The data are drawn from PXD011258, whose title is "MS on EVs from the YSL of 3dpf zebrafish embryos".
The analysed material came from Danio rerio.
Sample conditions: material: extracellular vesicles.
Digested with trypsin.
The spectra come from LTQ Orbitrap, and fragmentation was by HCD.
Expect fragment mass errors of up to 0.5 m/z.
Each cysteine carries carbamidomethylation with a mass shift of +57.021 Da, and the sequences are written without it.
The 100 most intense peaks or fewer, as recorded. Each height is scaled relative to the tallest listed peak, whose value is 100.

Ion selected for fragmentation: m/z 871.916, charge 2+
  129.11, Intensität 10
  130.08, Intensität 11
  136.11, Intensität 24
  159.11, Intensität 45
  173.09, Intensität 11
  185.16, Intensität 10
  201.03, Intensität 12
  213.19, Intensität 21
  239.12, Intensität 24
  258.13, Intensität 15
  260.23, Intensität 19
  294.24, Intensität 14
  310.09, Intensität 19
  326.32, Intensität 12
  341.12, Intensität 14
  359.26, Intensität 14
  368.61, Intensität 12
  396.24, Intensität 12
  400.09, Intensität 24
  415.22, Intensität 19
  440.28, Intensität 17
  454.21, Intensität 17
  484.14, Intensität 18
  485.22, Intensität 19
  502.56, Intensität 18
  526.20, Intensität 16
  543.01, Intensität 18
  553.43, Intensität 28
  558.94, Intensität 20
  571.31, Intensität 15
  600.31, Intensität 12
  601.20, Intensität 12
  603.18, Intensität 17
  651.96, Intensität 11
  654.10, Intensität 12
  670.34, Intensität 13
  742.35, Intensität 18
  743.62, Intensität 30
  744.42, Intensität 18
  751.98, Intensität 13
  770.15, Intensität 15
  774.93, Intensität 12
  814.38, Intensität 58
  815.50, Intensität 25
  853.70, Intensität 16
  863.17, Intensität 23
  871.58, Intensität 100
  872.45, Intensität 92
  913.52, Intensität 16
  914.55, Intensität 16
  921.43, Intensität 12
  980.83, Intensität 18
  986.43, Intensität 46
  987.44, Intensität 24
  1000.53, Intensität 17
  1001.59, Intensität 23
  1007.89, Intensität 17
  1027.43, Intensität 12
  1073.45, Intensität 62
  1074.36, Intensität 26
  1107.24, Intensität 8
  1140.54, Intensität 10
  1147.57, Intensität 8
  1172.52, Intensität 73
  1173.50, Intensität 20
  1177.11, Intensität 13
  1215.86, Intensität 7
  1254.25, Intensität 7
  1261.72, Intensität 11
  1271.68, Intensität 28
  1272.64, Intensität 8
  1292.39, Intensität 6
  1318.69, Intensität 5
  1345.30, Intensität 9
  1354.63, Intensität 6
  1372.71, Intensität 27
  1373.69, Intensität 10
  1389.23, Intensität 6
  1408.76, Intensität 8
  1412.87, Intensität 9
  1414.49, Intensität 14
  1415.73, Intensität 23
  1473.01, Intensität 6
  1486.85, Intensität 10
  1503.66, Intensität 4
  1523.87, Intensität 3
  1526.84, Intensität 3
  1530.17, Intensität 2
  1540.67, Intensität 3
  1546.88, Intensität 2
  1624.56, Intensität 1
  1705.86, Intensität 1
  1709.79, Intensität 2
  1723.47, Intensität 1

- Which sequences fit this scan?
  - LAWTVVSGDCGATMFK 0.99

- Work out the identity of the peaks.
  129.11 [y1-H2O+]; 130.08 [y1-NH3+]; 159.11 [imm W]; 185.16 [b2+]; 294.24 [y2+]; 454.21 [b4-H2O+]; 526.20 [y4+]; 553.43 [b5-H2O+]; 571.31 [b5+]; 670.34 [b6+]; 814.38 [y7+]; 863.17 [precursor-H2O++]; 986.43 [y9+]; 987.44 [y9+ iso1]; 1073.45 [y10+]; 1074.36 [y10+ iso1]; 1172.52 [y11+]; 1173.50 [y11+ iso1]; 1271.68 [y12+]; 1272.64 [y12+ iso1]; 1318.69 [b13+]; 1354.63 [y13-H2O+]; 1372.71 [y13+]; 1373.69 [y13+ iso1]; 1540.67 [y14-H2O+]

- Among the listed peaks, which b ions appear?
  b2, b5, b6 and b13.

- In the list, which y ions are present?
  y2, y4, y7, y9, y10, y11, y12 and y13.

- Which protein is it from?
  Titin isoform X1 (ttn.2, A0AC58GHF7), residues 22462 to 22477.

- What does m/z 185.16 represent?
  The peak at m/z 185.16 belongs to b2+, i.e. the first 2 residues (LA), charge 1+.